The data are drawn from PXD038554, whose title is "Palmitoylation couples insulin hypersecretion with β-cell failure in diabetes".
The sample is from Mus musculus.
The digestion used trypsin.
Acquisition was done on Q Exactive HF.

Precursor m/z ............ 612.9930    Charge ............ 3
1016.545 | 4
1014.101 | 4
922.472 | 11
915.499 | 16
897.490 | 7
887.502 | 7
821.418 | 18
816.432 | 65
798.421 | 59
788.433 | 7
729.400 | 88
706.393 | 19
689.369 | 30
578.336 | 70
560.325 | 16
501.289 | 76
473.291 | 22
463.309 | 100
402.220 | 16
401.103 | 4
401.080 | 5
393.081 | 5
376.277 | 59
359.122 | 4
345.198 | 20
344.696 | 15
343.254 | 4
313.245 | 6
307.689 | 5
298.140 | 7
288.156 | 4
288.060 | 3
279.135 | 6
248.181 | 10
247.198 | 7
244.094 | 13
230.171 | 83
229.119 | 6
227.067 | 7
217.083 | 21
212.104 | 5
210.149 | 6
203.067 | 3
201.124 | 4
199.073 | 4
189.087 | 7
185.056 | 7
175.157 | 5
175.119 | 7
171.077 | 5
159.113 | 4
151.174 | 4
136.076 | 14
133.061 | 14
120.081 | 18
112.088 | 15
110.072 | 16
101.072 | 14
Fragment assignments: 101.072 is Q immonium; 185.056 is int(DS-H2O); 189.087 is int(TD-CO); 199.073 is int(TD-H2O); 201.124 is int(VT); 203.067 is int(DS); 217.083 is int(TD); 229.119 is int(LD); 230.171 is whole tag; 244.094 is int(DQ); 288.156 is int(SVT); 344.696 is y4-H2O^2; 345.198 is b1; 359.122 is int(DQD); 376.277 is y1; 402.220 is b2; 463.309 is y2; 473.291 is a3; 501.289 is b3; 560.325 is y3-H2O; 578.336 is y3; 689.369 is y4-NH3; 706.393 is y4; 729.400 is b5; 788.433 is a6; 798.421 is b6-H2O; 816.432 is b6; 821.418 is y5; 887.502 is a7; 897.490 is b7-H2O; 915.499 is b7; 922.472 is y6; 1016.545 is b8
Candidate peptides:
#1 [+229.1629]-DGVLDSVTDQDSK[+229.1629]: very strong, 99%
Elemental formula: C71[13C]8H131N17[15N]2O30 | Precursor error: +2.9 ppm | Cleavages seen: 11 of 12 | Neutral mass: 1835.957 Da | Stretches of unproven order: L4-D5